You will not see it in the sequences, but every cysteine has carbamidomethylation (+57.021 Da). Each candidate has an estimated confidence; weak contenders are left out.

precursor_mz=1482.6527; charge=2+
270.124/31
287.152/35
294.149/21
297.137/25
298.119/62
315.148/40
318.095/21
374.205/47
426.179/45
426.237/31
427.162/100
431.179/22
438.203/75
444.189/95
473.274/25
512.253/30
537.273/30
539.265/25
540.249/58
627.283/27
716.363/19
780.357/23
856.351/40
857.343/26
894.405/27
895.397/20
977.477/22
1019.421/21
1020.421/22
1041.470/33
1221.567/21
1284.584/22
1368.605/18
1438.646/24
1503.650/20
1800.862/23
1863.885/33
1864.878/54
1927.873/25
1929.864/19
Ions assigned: y2 +M(ox)K = 294.149 | y4 +GS = 438.203 | y5 +V = 537.273 | y7 +NE = 780.357 | y8 +N = 894.405 | y9 +F = 1041.470 | y11 +GW = 1284.584 | y17 = 1927.873 | b2 +QW = 315.148 | b3 +E = 444.189 | y4-CH4SO = 374.205 | y5-CH4SO = 473.274 | y7-CH4SO = 716.363 | y9-CH4SO = 977.477 | y13-CH4SO = 1438.646 | y17-CH4SO = 1863.885 | b2-H2O = 297.137 | b2-NH3 = 298.119 | b3-H2O = 426.179 | b3-NH3 = 427.162 | b4-H2O = 539.265 | b4-NH3 = 540.249 | b5-NH3 = 627.283 | b7-H2O = 856.351 | b7-NH3 = 857.343 | b8-H2O = 1019.421 | a2 = 287.152 | internal SDD = 318.095 | internal PSLQ = 426.237 | internal ISDD = 431.179 | b8-H2O+i = 1020.421 | y17-CH4SO+i = 1864.878
Candidate peptides:
1. QWEISDDYPSLQAM(ox)GWFNNEVGSM(ox)K	highly likely
Modifications: oxidation on M14 and oxidation on M24 | Monoisotopic mass: 2963.2742 Da | Intensity explained: 87% | Backbone bonds with an ion: 10 of 24 | Species: Homo sapiens | Precursor neutral mass: 2963.291 Da | Order taken from the database: Q1-W2, I4-Y8, P9-M14, G15-W16, N19-E20, G22-S23, M24-K25

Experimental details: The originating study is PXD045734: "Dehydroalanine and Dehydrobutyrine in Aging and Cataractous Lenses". The biological source of the sample is Homo sapiens. Proteolytic enzyme: trypsin. Instrument: Q Exactive (fragmentation by HCD).